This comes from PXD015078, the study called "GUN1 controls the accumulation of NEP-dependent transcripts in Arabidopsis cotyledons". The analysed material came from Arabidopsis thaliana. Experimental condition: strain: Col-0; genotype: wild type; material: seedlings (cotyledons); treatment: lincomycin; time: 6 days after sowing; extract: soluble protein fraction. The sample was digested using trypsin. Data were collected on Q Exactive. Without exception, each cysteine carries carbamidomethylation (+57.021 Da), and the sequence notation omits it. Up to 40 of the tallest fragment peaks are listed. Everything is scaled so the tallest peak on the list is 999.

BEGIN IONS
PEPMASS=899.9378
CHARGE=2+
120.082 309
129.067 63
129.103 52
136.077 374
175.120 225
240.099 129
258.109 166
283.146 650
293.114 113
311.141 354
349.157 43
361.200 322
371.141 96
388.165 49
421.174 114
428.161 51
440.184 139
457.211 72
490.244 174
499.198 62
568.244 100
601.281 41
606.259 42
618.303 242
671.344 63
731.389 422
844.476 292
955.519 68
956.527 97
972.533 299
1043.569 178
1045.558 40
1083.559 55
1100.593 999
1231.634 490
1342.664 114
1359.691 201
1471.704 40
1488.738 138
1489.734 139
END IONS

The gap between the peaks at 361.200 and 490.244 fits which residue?
Delta = 129.044; match: glutamate (E) (residue mass 129.043).

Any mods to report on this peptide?
None.

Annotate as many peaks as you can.
1100.593 y9 | 283.146 a2 | 1231.634 y10 | 731.389 y5 | 136.077 imm(Y) | 311.141 b2 | 361.200 y2 | 120.082 imm(F) | 972.533 y7 | 844.476 y6 | 618.303 y4 | 175.120 y1 | 1359.691 y11 | 1043.569 y8 | 490.244 y3 | 258.109 int EQ | 440.184 b3 | 1489.734 y12+i | 1488.738 y12 | 240.099 int EQ-H2O | 421.174 int YEQ | 1342.664 y11-NH3 | 293.114 int YE | 568.244 b4 | 129.067 int GA | 671.344 y11-H2O^2 | 1083.559 y9-NH3 | 388.165 int QMGA | 601.281 y4-NH3 | 1471.704 y12-NH3

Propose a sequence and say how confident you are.
FYEQMGAQILQEWR, 99%

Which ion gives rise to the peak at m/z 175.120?
m/z 175.120 is assigned as y1, that is, the last residue (R), charge 1+.

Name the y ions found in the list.
y1, y2, y3, y4, y5, y6, y7, y8, y9, y10, y11 and y12.